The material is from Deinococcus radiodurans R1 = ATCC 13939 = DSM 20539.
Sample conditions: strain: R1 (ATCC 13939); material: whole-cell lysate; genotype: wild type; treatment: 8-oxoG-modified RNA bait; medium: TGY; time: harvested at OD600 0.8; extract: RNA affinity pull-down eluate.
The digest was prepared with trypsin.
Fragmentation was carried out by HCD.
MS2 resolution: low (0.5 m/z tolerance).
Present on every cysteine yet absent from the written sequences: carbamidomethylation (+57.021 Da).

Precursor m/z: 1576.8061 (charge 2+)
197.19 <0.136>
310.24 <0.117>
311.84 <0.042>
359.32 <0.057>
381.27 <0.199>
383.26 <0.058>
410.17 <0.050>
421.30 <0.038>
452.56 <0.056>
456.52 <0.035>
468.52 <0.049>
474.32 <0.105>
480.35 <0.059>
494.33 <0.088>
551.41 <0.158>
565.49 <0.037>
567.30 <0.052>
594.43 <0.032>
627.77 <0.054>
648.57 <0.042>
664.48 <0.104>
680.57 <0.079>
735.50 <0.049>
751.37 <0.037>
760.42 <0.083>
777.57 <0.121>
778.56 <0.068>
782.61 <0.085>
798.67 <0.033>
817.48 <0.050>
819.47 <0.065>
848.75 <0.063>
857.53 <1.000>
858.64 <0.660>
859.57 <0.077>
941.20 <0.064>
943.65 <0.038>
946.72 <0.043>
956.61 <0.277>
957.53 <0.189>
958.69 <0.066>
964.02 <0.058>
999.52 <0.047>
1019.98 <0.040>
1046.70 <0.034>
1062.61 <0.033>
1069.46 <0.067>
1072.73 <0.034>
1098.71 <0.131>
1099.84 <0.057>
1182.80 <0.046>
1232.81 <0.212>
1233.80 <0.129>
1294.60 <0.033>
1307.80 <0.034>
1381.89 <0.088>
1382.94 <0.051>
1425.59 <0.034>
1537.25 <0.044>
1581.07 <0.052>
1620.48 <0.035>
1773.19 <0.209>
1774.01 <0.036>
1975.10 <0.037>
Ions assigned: 359.32 -> y(3), 381.27 -> b(4), 474.32 -> y(4), 480.35 -> b(5), 565.49 -> a(6), 664.48 -> b(7), 760.42 -> y(7), 777.57 -> b(8), 778.56 -> b(8) M+1, 848.75 -> b(9), 857.53 -> y(8), 858.64 -> y(8) M+1, 956.61 -> y(9), 957.53 -> y(9) M+1, 1046.70 -> b(11)-H2O, 1232.81 -> y(11), 1233.80 -> y(11) M+1, 1381.89 -> b(14), 1382.94 -> b(14) M+1
Suggested sequence: LGIPVIALADTDSDPDVIDYIVPGNDDAIR
P(correct): 0.98
Modifications: none
Chemical formula: C139H222N34O49
Calculated mass: 3151.5925 Da
Precursor error: +1.6 ppm
From protein: Small ribosomal subunit protein uS2 (rpsB, Q9RU79)
Species: Deinococcus radiodurans
Residues the ladder does not order: L1-P4, I6-A7, D10-D14, P15-D19, Y20-I21, G24-D26, A28-R30